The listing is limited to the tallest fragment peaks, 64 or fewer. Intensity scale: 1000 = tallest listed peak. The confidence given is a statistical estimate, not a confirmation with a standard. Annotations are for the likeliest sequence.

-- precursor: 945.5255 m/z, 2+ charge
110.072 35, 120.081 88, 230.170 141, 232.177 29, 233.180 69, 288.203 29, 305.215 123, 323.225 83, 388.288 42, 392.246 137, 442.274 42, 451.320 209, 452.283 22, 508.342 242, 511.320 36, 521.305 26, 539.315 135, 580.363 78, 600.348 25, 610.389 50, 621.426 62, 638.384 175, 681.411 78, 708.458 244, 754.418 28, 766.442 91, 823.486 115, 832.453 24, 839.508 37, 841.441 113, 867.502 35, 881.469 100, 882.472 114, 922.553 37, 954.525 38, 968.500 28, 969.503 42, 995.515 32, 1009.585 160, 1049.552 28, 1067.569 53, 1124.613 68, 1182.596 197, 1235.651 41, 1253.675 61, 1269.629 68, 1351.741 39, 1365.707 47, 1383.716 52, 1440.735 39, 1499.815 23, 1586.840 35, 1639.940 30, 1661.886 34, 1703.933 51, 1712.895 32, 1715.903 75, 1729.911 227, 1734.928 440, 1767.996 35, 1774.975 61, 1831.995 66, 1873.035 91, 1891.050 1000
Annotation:
* 451.320 = y1+
* 508.342 = y2+
* 621.426 = y3+
* 708.458 = y4+
* 823.486 = y5+
* 922.553 = y6+
* 1009.585 = y7+
* 1124.613 = y8+
* 1351.741 = y10+
* 392.246 = b1+
* 539.315 = b2+
* 638.384 = b3+
* 766.442 = b4+
* 881.469 = b5+
* 968.500 = b6+
* 1067.569 = b7+
* 1182.596 = b8+
* 1269.629 = b9+
* 1235.651 = y9-NH3+
* 521.305 = b2-H2O+
* 1049.552 = b7-H2O+
* 511.320 = a2+
* 610.389 = a3+
* 120.081 = imm(F)
* 305.215 = tag ion
Match: [TMTpro]-SFVQDSVN[Deamidated]SLGK[TMTpro]
Confidence: firm, 99%
Also possible: none found
Molecular formula: C71[13C]14H138N16[15N]4O27 | Calculated mass: 1889.0391 Da | Error: -1.4 ppm | Matched intensity: 42% | Backbone bonds with an ion: 11 of 11 | Observed mass: 1889.036 Da

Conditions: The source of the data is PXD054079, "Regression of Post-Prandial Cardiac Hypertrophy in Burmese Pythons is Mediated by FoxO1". Sample origin: Python bivittatus. The digestion used trypsin. The instrument in this experiment was Q Exactive HF-X. Fragment peaks have been charge-reduced to 1+ wherever their charge could be determined.